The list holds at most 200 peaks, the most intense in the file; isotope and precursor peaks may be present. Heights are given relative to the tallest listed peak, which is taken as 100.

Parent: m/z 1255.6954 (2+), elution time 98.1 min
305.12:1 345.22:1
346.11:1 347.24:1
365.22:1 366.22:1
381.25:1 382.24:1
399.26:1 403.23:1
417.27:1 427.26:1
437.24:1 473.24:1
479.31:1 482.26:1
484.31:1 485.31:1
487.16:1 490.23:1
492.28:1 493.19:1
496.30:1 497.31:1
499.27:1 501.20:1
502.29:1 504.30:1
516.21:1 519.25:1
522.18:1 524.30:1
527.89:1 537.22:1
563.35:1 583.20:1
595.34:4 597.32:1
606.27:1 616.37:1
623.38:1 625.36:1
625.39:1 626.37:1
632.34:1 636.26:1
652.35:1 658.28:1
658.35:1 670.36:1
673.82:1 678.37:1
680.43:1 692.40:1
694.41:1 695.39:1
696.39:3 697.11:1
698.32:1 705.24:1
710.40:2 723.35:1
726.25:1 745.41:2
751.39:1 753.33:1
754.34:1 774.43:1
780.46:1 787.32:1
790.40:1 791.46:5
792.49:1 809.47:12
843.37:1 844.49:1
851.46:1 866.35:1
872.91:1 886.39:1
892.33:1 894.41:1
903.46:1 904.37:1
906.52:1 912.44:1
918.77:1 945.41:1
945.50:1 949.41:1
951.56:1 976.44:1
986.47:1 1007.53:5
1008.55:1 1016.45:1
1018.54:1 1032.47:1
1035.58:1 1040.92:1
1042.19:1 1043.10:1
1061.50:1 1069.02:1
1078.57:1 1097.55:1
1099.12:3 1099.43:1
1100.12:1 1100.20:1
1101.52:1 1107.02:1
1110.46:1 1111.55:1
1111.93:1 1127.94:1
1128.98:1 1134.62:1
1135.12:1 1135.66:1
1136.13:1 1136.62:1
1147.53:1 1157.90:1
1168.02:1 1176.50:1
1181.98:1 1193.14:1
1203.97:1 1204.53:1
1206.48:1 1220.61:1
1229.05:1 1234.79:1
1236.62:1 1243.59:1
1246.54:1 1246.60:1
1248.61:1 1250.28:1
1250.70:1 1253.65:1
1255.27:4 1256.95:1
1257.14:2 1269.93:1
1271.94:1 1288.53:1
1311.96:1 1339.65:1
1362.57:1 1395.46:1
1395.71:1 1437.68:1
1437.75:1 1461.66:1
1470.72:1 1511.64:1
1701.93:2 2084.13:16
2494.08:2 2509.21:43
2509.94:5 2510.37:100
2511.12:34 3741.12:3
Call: IEALPVSVPENIAAVYVETVAVAR
Confidence in the match: 90%
Other possibilities: none found
Mods: none
Calculated mass: 2509.3792 Da
Mass error: -1.2 ppm
Bond coverage: 14 of 23
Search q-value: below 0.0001
Measured neutral mass: 2509.376 Da
Identified fragments:
- y(3), 345.22
- y(6), 616.37
- y(7), 745.41
- y(8), 844.49
- y(9), 1007.53
- y(16), 1701.93
- y(16)(2+), 851.46
- y(20), 2084.13
- y(21)(2+), 1099.12
- y(22)(2+), 1134.62
- b(4), 427.26
- b(5), 524.30
- b(6), 623.38
- b(7), 710.40
- b(8), 809.47
- b(9), 906.52
- b(10), 1035.58
- b(7)-18, 692.40
- b(8)-18, 791.46
- a(4), 399.26
- precursor, 2510.37
- y(22)(2+) 13C, 1135.12

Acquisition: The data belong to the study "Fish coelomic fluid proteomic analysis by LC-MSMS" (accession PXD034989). Proteolytic enzyme: trypsin. MS instrument: timsTOF Pro.